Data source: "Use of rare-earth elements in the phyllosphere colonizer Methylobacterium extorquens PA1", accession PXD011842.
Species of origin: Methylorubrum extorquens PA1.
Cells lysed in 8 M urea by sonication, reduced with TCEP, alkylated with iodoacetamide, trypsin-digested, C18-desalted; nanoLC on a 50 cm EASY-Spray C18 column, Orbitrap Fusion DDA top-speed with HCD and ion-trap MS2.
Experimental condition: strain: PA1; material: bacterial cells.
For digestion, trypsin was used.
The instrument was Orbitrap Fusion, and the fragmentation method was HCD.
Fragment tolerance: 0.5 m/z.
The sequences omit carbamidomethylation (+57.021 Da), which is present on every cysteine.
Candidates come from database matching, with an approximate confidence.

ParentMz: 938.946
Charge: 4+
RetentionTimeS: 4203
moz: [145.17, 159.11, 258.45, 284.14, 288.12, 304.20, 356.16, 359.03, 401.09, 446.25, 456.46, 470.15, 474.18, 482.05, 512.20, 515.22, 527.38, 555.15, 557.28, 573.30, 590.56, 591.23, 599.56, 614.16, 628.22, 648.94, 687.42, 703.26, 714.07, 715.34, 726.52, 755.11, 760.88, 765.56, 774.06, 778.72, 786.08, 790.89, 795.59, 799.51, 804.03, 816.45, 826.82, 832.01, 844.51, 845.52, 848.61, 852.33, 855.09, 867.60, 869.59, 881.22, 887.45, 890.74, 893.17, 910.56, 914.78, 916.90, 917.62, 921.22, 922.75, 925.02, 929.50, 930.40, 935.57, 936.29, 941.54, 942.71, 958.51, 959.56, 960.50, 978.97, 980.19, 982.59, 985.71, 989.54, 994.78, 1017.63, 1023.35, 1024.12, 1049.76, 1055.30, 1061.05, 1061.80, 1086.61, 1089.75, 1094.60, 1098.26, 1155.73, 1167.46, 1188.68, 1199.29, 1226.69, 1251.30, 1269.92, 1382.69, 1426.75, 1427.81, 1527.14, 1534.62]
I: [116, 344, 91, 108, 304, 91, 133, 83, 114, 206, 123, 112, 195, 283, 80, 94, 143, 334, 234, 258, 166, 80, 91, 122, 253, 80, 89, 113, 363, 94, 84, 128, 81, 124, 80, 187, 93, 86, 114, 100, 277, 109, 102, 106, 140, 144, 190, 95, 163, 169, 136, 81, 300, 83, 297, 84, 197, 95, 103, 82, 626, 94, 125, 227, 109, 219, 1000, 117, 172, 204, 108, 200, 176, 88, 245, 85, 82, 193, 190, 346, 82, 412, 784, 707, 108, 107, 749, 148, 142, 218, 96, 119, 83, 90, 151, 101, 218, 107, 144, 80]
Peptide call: TADWVIDMGPEGGDGGGRVVAQGTPEEIAASTASHTGR
Est. probability: 90%
PTMs: none; Chemical formula: C156H246N48O58S; Explained intensity: 20%; From protein: UvrABC system protein A (uvrA, A0A2N9ALM6); Location: 940-977; Order taken from the database: T1-D3, I6-G9, G12-G16, G17-V20, A21-T24, P25-I28, S31-T32, H35-R38
Peak identities:
- y4, 470.15
- y5, 557.28
- y6, 628.22
- y8, 816.45
- y9, 887.45
- y10, 958.51
- y14, 1426.75
- y22²⁺, 1098.26
- y27²⁺, 1269.92
- y29²⁺, 1382.69
- b3, 288.12
- b4, 474.18
- b5, 573.30
- b9, 989.54
- b10, 1086.61
- b20²⁺, 985.71
- a4, 446.25
- imm(W), 159.11
- y14+i, 1427.81